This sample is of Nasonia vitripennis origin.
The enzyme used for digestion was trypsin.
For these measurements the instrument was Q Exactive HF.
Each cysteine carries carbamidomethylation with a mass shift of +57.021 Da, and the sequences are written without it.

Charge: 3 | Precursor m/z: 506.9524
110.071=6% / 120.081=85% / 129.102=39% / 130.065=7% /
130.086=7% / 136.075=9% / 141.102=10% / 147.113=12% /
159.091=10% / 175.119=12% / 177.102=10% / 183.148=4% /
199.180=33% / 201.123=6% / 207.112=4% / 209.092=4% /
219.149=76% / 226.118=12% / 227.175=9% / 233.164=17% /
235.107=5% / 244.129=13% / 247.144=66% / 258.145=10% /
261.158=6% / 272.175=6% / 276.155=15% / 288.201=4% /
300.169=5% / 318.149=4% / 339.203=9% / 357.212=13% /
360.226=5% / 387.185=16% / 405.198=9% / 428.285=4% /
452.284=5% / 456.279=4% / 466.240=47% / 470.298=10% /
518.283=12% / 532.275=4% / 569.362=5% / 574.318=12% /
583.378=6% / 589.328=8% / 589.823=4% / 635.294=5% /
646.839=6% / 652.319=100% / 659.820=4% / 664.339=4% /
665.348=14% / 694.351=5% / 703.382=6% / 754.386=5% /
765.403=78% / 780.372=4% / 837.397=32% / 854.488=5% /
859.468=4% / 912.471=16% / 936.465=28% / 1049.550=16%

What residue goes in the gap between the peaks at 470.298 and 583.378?
Between the peaks lies a gap of 113.080, matching leucine or isoleucine (L/I), for which the residue mass is 113.084.

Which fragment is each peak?
120.081  imm. F
129.102  y1-18
130.086  y1-17
147.113  y1
199.180  a2
227.175  b2
258.145  y2-18
276.155  y2
357.212  internal-LDK
387.185  y3-18
405.198  y3
452.284  b4-18
456.279  internal-DKLV
470.298  b4
518.283  y4
583.378  b5
589.328  y10^2+
646.839  y11^2+
665.348  y5
703.382  y12^2+
780.372  y6
837.397  y7
936.465  y8
1049.550  y9

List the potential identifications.
LLDKLVGDFIEEK
Conf.: 0.99
Competing matches: none in contention